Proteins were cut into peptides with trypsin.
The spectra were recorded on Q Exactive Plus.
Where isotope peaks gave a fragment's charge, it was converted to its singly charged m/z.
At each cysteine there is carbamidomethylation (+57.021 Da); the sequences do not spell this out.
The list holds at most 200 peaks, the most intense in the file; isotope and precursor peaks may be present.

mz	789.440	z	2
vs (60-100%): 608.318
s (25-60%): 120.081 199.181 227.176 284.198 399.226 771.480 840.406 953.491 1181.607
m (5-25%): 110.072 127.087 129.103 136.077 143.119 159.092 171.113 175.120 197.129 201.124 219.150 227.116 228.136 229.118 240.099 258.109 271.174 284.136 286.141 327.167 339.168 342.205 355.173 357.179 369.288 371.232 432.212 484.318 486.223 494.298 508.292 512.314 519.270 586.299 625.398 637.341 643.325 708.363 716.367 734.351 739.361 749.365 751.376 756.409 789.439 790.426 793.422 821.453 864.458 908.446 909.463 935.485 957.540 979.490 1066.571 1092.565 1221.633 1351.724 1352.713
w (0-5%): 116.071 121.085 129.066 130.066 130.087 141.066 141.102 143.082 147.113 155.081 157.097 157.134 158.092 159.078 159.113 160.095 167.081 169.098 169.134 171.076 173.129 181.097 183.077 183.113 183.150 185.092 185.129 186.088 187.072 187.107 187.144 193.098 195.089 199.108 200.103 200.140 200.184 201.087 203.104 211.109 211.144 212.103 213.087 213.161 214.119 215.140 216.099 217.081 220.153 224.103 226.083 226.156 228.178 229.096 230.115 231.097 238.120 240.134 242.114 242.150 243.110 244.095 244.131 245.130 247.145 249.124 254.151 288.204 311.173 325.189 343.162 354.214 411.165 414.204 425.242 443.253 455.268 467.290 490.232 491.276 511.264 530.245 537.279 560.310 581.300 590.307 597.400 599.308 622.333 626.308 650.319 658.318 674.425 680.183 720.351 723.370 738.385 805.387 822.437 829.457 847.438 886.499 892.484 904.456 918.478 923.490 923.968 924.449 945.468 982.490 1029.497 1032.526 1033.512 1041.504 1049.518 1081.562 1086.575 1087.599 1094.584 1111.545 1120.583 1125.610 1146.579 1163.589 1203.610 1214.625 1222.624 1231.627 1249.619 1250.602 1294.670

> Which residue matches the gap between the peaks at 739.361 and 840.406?
The peaks are 101.045 apart, matching threonine (T) with residue mass 101.048.

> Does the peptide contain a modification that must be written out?
No modifications to list.

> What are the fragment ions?
227.116  y2
284.136  y3
355.173  y4
511.264  y6
608.318  y7
739.361  y8
840.406  y9
953.491  y10
1066.571  y11
1181.607  y12
1294.670  y13
1351.724  y14
227.176  b2
284.198  b3
512.314  b5
625.398  b6
935.485  y10-H2O
1163.589  y12-H2O
494.298  b5-H2O
199.181  a2
484.318  a5
597.400  a6
789.439  prec^2
127.087  internal PG-CO
129.066  internal AG
129.103  internal GV-CO
143.119  internal IG-CO
155.081  internal PG
157.097  internal GV
171.113  internal IG
187.144  internal LT-CO
195.089  internal GH
197.129  internal LT-H2O
201.124  internal ID-CO
215.140  internal LT
228.136  internal GVA
229.118  internal ID
254.151  internal PGV
286.141  internal GID
325.189  internal PGVA
342.205  internal IDI
399.226  internal IGID
443.253  internal DILT
519.270  internal PGVAGH
110.072  imm H
200.184  a2+i
228.178  b2+i

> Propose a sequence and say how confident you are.
1. LIGIDILTMPGVAGHA [very strong]

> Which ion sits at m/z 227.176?
m/z: 227.176 | Ion: b2 | Description: the first 2 residues (LI), charge 1+